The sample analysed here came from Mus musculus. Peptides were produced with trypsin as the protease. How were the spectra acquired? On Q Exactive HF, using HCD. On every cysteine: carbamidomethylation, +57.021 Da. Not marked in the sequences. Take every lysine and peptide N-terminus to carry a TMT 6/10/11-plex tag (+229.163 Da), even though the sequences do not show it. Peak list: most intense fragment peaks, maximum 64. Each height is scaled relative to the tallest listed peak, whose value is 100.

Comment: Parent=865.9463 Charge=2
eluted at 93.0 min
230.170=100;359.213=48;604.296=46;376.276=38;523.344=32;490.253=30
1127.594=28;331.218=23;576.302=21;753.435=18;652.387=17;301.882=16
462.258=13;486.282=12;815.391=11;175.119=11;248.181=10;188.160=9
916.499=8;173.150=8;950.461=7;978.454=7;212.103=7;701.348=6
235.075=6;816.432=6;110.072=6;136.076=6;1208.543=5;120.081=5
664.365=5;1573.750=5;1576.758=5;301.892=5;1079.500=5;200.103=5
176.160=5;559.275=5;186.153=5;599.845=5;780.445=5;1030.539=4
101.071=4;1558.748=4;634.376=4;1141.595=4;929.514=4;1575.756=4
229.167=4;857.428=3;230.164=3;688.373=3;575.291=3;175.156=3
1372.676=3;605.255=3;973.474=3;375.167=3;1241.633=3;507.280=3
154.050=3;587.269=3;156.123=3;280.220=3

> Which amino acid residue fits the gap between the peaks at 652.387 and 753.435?
Peak-to-peak difference 101.048; matches threonine (T), residue mass 101.048.

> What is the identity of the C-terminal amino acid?
K, that is, lysine.

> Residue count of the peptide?
The peptide has 10 residues.

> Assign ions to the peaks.
120.08 (F immonium) | 136.08 (Y immonium) | 212.10 (int. NP) | 230.17 (whole tag) | 331.22 (a1) | 359.21 (b1) | 375.17 (int. PNY) | 376.28 (y1) | 462.26 (a2) | 490.25 (b2) | 523.34 (y2) | 576.30 (a3) | 587.27 (b3-NH3) | 604.30 (b3) | 605.26 (int. PNYTE) | 634.38 (y3-H2O) | 652.39 (y3) | 701.35 (b4) | 753.44 (y4) | 815.39 (b5) | 857.43 (precursor-NH3 2+) | 916.50 (y5) | 950.46 (a6) | 978.45 (b6) | 1030.54 (y6) | 1079.50 (b7) | 1127.59 (y7) | 1208.54 (b8) | 1241.63 (y8) | 1372.68 (y9)

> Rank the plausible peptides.
EMNPNYTEFK
Confidence in the match: 0.99
Next best: none in contention

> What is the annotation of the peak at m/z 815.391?
The peak at m/z 815.391 is the ion b5, which here means the first 5 residues (EMNPN), charge 1+.

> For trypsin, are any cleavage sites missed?
No missed cleavages.